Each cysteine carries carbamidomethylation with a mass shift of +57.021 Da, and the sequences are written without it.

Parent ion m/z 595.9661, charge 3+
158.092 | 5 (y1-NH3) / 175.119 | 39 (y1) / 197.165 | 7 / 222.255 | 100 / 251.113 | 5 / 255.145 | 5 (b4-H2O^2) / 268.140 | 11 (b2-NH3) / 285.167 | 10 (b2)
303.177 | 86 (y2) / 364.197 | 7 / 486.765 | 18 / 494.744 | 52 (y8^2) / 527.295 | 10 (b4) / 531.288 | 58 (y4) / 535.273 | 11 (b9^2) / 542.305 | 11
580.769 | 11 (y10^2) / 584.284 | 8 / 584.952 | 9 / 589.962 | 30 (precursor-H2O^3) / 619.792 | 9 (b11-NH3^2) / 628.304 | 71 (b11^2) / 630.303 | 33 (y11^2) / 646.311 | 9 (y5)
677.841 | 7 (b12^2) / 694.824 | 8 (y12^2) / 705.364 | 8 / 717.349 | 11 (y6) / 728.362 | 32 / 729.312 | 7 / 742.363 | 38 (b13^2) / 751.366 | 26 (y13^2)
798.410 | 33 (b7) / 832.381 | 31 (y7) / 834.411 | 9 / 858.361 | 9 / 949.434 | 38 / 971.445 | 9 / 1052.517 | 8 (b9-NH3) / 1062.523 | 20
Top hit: QRLEVGDRDADVEQR (99%)
Mods: none; Molecular formula: C71H120N26O28; Theoretical neutral mass: 1784.8765 Da; Precursor mass error: -0.0 ppm; Cleavages seen: 12 of 14; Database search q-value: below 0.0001; Taxon: Cajanus cajan; Measured neutral mass: 1784.876 Da; Residues the ladder does not order: Q1-R2, G6-D7

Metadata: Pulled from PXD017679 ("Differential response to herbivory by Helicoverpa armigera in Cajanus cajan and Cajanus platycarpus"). Organism: Cajanus cajan. Recorded for this sample: material: leaf. Protease for the digest: trypsin. Acquired on Q Exactive HF.